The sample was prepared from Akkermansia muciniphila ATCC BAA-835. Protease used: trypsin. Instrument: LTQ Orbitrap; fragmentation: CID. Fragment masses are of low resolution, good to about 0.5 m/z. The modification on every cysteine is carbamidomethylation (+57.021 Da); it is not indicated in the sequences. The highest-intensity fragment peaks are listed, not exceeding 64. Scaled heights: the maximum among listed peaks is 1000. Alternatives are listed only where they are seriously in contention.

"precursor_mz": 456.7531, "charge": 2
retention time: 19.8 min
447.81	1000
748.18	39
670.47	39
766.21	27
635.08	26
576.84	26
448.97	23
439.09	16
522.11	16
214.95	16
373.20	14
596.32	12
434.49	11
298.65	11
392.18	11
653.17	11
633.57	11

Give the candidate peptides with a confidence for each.
ELCHLLK
Confidence in the match: 0.99
Close rivals: none

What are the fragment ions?
447.81 prec-H2O 2+; 748.18 b(6)-H2O; 670.47 y(5); 766.21 b(6); 635.08 b(5)-H2O; 373.20 y(3)

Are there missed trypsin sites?
Zero.

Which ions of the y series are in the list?
y3 and y5.